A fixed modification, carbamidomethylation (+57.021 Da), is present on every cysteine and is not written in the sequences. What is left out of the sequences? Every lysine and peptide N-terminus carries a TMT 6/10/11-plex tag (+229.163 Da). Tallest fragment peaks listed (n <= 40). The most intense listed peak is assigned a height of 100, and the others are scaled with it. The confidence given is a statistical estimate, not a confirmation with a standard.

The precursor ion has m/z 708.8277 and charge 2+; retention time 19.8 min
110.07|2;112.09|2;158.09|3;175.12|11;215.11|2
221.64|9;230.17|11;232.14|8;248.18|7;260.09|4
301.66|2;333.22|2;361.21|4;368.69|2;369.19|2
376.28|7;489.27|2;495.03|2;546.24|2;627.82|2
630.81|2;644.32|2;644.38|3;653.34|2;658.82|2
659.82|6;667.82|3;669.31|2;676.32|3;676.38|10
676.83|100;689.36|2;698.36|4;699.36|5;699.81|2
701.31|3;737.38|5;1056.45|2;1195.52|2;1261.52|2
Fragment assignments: 112.09 -> R-NH3 immonium, 158.09 -> y1-NH3, 175.12 -> y1, 215.11 -> y2-NH3, 230.17 -> tag ion, 232.14 -> y2, 333.22 -> a1, 361.21 -> b1, 489.27 -> b2, 676.83 -> parent-CH4SO++, 699.81 -> parent-H2O++, 1056.45 -> b7
Interpretation: MQEFM(ox)GSEGR
Est. probability: 90%
Calculated monoisotopic mass: 1415.6376 Da
Precursor mass error: +2.3 ppm
Residues the ladder does not order: E3-S7

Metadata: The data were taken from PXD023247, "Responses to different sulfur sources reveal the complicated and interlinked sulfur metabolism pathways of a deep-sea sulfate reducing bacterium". The biological material was derived from Oceanidesulfovibrio marinus. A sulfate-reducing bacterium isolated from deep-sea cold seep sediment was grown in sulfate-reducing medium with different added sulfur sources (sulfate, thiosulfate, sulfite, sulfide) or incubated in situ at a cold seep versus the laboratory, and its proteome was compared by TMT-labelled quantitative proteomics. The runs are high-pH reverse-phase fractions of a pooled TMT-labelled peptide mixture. Cells lysed by sonication in 8 M urea; reduced, alkylated, trypsin digested; TMT labelled, pooled; high-pH reverse-phase fractionation; nanoLC-MS/MS on Q Exactive Plus, NSI positive mode, data-dependent acquisition. Sample conditions: run type: fraction series; strain: CS1; material: cells. Peptides were generated by digestion with trypsin. MS instrument: Q Exactive Plus | fragmentation: HCD.